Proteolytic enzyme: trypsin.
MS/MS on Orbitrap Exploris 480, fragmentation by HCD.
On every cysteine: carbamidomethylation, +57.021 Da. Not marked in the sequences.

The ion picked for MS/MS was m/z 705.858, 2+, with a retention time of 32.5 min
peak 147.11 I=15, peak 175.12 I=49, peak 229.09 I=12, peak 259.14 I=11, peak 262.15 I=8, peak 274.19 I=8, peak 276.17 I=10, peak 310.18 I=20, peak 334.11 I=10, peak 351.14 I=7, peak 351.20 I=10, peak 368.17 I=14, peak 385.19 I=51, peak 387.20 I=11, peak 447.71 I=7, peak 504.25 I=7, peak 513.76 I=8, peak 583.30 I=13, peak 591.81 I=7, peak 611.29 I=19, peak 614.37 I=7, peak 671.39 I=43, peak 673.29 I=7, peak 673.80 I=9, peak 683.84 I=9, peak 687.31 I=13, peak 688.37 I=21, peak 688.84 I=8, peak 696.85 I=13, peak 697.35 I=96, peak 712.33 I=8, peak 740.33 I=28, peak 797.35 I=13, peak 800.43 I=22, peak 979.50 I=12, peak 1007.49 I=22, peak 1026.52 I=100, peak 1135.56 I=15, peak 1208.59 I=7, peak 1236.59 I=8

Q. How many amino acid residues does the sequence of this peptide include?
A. It contains 12 residues.

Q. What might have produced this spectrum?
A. NNRPEEGPLQTR
Chance of being right: 99%
Also possible: none

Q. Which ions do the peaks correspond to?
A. y9 at 1026.52, parent-17(2+) at 697.35, b3 at 385.19, y1 at 175.12, y6 at 671.39, b6 at 740.33, y7 at 800.43, b9 at 1007.49, b5 at 611.29, b10 at 1135.56, b3-17 at 368.17, parent-18(2+) at 696.85, b7 at 797.35, y10-17(2+) at 583.30, b2 at 229.09, a9 at 979.50, y2-17 at 259.14, y3-17 at 387.20, y2 at 276.17, y9(2+) at 513.76, b11 at 1236.59, a6 at 712.33, y10(2+) at 591.81, b9(2+) at 504.25, b8(2+) at 447.71, y5 at 614.37

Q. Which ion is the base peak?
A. You are looking at y9 at m/z 1026.52, which corresponds to the last 9 residues (PEEGPLQTR), charge 1+.